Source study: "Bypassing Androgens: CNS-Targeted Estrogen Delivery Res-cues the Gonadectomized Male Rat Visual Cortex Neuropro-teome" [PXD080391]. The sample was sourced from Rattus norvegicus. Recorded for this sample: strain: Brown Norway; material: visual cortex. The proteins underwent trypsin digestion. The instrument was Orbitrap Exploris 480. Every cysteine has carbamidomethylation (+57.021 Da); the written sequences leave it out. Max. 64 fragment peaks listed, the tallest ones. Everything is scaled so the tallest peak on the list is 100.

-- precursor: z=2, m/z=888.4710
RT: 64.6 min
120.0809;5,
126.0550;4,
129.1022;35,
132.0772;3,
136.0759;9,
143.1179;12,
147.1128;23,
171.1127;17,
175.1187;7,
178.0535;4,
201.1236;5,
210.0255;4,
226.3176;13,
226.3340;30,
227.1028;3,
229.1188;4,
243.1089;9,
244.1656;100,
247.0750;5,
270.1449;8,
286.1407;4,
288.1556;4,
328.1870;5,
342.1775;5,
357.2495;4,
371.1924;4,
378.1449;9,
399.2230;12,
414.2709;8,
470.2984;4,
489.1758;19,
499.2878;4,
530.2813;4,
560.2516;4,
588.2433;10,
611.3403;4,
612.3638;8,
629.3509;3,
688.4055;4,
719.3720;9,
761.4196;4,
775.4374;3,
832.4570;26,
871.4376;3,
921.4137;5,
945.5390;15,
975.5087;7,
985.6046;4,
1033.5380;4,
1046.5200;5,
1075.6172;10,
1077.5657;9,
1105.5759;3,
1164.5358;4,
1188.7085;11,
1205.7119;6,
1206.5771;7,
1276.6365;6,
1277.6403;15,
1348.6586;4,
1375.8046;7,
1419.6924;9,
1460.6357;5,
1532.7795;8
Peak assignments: y1-H2O+ (129.10), immonium Y (136.08), y1+ (147.11), y2+ (244.17), b2+ (247.08), internal NQV (342.18), y3+ (357.25), internal DLAA (371.19), b4+ (489.18), a5+ (560.25), b5+ (588.24), b8+ (921.41), y10+ (1075.62), b10+ (1164.54), y11+ (1188.71), b12+ (1348.66), b13+ (1419.69), b14+ (1532.78)
Candidate sequences:
1. MDNQVLGYKDLAAIPK (99%)
Formula: C79H130N20O24S; Explained intensity: 44%; Bonds covered: 10 of 15; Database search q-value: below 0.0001; Observed mass: 1774.927 Da; Order not fixed by the main ion series: M1-D2, N3-Q4, G7-Y8, K9-D10, L11-A12